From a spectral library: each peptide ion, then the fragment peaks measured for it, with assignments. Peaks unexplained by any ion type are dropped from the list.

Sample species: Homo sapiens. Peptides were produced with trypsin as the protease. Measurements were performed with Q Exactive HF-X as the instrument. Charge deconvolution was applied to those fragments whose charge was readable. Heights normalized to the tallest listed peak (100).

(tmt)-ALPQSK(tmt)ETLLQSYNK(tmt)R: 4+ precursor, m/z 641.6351
136.076 (4%) imm Y
175.119 (8%) y1
230.171 (25%) cleaved tag
273.213 (5%) a1
301.208 (16%) b1
386.298 (5%) a2
414.293 (17%) b2
629.395 (4%) y3-NH3
896.517 (4%) y5
1024.577 (3%) y6
1083.698 (3%) b6
1137.659 (3%) y7
1212.739 (5%) b7
1313.787 (8%) b8
1351.792 (5%) y9
1398.875 (3%) a9
1426.873 (7%) b9
1480.835 (3%) y10
1539.959 (4%) b10
2133.218 (3%) y14-NH3
2150.240 (29%) y14
2263.325 (6%) y15
2563.524 (100%) p
Estimated probability: 99%

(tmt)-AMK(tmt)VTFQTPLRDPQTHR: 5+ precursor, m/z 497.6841
101.071 (15%) imm Q
110.072 (23%) imm H
120.081 (78%) imm F
175.119 (41%) y1
230.171 (52%) cleaved tag
301.208 (11%) b1
312.179 (8%) y2
413.227 (16%) y3
482.273 (20%) int PLRD
638.339 (55%) y5
761.513 (16%) a3
789.508 (80%) b3
860.581 (29%) a4
888.576 (59%) b4
961.630 (21%) a5
971.613 (38%) b5-H2O
989.625 (100%) b5
1102.579 (15%) y9-NH3
1119.605 (54%) y9
1136.693 (33%) b6
1220.652 (9%) y10
1236.757 (12%) a7
1246.744 (52%) b7-H2O
1264.752 (21%) b7
Estimated probability: 99%

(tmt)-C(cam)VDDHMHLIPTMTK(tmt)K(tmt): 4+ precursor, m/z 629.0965
110.072 (90%) imm H
223.156 (11%) int HL-CO
230.171 (36%) cleaved tag
241.112 (4%) int HM-CO
251.151 (16%) int HL
269.107 (10%) int HM
376.277 (16%) y1
382.192 (6%) int MHL
390.202 (5%) b1
604.297 (12%) b3
719.325 (44%) b4
828.389 (23%) a5
834.583 (5%) y3
856.384 (44%) b5
959.432 (4%) a6
965.625 (6%) y4
987.425 (25%) b6
1066.672 (8%) y5
1096.489 (23%) a7
1124.484 (21%) b7
1163.726 (100%) y6
1237.568 (5%) b8
1276.810 (22%) y7
1389.896 (5%) y8
Estimated probability: 99%

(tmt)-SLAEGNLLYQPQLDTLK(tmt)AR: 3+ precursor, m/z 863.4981
101.071 (20%) imm Q
136.076 (51%) imm Y
172.072 (10%) int GN
175.119 (22%) y1
226.119 (13%) int QP
230.171 (79%) cleaved tag
317.203 (18%) b1
430.287 (15%) b2
501.327 (20%) b3
630.368 (25%) b4
687.389 (19%) b5
773.439 (9%) a6
801.433 (98%) b6
817.548 (53%) y5
886.522 (10%) a7
914.517 (71%) b7
932.577 (11%) y6
1027.602 (30%) b8
1045.660 (10%) y7
1190.666 (10%) b9
1253.746 (11%) y9-NH3
1270.771 (100%) y9
1381.806 (15%) y10-NH3
1561.893 (14%) y11
2588.493 (12%) p
Estimated probability: 99%